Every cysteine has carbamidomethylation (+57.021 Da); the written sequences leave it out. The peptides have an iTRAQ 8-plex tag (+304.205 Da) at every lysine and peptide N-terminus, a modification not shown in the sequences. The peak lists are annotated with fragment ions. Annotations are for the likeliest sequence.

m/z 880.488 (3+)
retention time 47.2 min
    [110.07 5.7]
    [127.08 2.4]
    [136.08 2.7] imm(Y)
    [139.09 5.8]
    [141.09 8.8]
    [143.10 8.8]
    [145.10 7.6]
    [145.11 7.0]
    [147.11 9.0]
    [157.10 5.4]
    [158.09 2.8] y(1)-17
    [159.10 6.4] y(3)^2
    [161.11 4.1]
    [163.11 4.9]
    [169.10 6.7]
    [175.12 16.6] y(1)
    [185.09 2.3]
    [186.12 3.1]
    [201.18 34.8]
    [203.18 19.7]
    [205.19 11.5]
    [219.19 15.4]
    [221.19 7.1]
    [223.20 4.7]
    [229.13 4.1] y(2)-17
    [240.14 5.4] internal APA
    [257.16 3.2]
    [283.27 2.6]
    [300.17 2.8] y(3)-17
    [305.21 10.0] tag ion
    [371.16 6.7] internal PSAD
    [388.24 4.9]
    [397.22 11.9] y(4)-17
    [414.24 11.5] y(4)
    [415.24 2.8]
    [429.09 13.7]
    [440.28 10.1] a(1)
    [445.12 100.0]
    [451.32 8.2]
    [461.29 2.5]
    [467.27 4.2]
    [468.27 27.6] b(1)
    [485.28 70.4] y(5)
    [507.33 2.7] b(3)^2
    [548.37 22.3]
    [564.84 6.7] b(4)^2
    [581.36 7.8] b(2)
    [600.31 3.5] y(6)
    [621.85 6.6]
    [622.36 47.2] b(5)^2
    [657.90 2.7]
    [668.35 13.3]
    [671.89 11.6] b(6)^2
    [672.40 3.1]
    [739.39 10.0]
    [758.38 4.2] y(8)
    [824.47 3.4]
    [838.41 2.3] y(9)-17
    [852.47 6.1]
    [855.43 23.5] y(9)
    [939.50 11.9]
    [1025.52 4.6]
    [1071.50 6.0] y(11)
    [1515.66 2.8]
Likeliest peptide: YIKDDVILSEPSADAPAAR
Chance of being right: 0.99
Modified residues: only the fixed ones; Molecular formula: C103[13C]14H191N29[15N]2O37; Calculated monoisotopic mass: 2638.4428 Da; Intensity explained: 43%; Cleavages seen: 14 of 18; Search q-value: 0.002; Observed mass: 2638.442 Da; Residues whose order the peaks leave open: S9-E10, S12-A13

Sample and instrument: The analysed material came from Rattus rattus. Proteins digested, iTRAQ 8-plex labelled, pooled, fractionated by liquid chromatography (fractions each run separately), analysed by LC-MS/MS on LTQ Orbitrap Velos. The proteins had been digested by trypsin. Precursors were fragmented using HCD; instrument: LTQ Orbitrap Velos.